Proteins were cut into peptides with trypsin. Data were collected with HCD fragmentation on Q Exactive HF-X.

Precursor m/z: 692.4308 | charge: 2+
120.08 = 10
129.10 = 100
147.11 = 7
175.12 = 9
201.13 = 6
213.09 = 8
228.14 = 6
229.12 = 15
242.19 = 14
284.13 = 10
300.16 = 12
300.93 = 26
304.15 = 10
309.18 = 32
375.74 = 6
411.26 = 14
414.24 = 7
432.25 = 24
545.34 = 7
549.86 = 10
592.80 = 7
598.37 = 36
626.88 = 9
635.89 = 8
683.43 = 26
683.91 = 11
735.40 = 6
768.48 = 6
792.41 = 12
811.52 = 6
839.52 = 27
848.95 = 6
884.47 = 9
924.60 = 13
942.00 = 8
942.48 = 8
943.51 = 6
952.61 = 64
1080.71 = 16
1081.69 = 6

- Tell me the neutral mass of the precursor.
  Using (m/z − 1.00728) × 2, the mass is 1382.847 Da.

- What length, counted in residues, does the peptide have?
  Length: 13 residues.

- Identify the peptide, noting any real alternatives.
  RLVQVATALKN[+0.9840]GL
Posterior probability: 99%

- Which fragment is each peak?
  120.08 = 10 ?
129.10 = 100 ?
147.11 = 7 ?
175.12 = 9 ?
201.13 = 6 ?
213.09 = 8 ?
228.14 = 6 int(VQ)
229.12 = 15 ?
242.19 = 14 int(LK)
284.13 = 10 ?
300.16 = 12 ?
300.93 = 26 ?
304.15 = 10 y3
309.18 = 32 ?
375.74 = 6 b7-H2O++
411.26 = 14 b8-H2O++
414.24 = 7 y4-H2O
432.25 = 24 y4
545.34 = 7 y5
549.86 = 10 ?
592.80 = 7 ?
598.37 = 36 b11++
626.88 = 9 b12++
635.89 = 8 ?
683.43 = 26 precursor-H2O++
683.91 = 11 precursor-NH3++
735.40 = 6 ?
768.48 = 6 b7
792.41 = 12 ?
811.52 = 6 ?
839.52 = 27 b8
848.95 = 6 ?
884.47 = 9 ?
924.60 = 13 ?
942.00 = 8 ?
942.48 = 8 ?
943.51 = 6 ?
952.61 = 64 b9
1080.71 = 16 b10
1081.69 = 6 ?

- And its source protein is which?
  NAD(P)H:quinone oxidoreductase (wrbA, A0A2R8A1T9, Carnobacterium divergens), residues 192 to 204; number of other genes with the same peptide: 1.

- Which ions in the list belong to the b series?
  b7, b8, b9, b10, b11 and b12.

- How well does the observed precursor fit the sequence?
  The m/z calculates to 692.4196, so the error is +16.2 ppm.

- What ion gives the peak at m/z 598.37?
  That peak, m/z 598.37, is b11++: the first 11 residues (RLVQVATALKN), charge 2+.